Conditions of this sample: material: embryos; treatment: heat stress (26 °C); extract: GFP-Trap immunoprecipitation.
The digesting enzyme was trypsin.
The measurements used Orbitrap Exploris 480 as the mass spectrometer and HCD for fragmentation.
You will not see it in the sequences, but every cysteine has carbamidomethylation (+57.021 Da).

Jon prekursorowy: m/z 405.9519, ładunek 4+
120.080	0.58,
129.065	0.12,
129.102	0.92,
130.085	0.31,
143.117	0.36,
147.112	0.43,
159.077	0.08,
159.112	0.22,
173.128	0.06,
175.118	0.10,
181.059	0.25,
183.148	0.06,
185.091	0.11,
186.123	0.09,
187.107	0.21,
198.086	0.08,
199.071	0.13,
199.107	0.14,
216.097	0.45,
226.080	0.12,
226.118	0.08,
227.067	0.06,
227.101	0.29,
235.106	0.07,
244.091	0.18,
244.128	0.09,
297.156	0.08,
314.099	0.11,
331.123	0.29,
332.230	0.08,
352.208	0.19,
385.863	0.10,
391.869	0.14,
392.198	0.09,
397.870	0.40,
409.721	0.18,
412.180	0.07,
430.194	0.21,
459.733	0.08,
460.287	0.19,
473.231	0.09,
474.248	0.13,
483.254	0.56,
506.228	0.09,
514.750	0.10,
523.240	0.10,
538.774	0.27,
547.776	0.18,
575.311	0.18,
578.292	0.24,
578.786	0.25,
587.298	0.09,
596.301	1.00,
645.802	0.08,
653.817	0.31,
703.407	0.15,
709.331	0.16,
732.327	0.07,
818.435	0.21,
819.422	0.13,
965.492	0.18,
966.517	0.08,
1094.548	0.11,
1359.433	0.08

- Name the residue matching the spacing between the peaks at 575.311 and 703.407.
  The gap amounts to 128.096; the matching residue is lysine (K) at residue mass 128.095.

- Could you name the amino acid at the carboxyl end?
  Residue: lysine (K).

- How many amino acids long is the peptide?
  Peptide length = 14 residues.

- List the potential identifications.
  VSQDPEFDKDQGKK
ID confidence: very strong
Lower-ranked matches: n/a

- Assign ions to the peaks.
  - 120.080: imm(F)
- 129.102: y1-H2O
- 130.085: y1-NH3
- 147.112: y1
- 159.112: a2
- 186.123: int. GK
- 187.107: b2
- 198.086: int. SQ-H2O
- 199.107: int. PE-CO
- 216.097: int. SQ
- 227.101: int. PE
- 244.091: int. QD
- 244.128: int. DK
- 297.156: b3-H2O
- 331.123: int. SQD
- 332.230: y3
- 352.208: y6(2+)
- 397.870: y10(3+)
- 409.721: y7(2+)
- 412.180: b4-H2O
- 430.194: b4
- 460.287: y4
- 474.248: y8-H2O(2+)
- 483.254: y8(2+)
- 538.774: y9-H2O(2+)
- 547.776: y9(2+)
- 575.311: y5
- 587.298: y10-H2O(2+)
- 596.301: y10(2+)
- 653.817: y11(2+)
- 703.407: y6
- 709.331: y12-NH3(2+)
- 818.435: y7
- 1094.548: y9

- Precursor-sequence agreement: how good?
  The theoretical m/z is 405.9521, which gives an error of -0.4 ppm.

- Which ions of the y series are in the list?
  y1, y3, y4, y5, y6, y7, y8, y9, y10 and y11.

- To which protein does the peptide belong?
  NADH dehydrogenase [ubiquinone] 1 beta subcomplex subunit 10 (ndub-10, Q93831), residues 241 to 254.

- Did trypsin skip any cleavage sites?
  2, C-terminal to K9 and K13.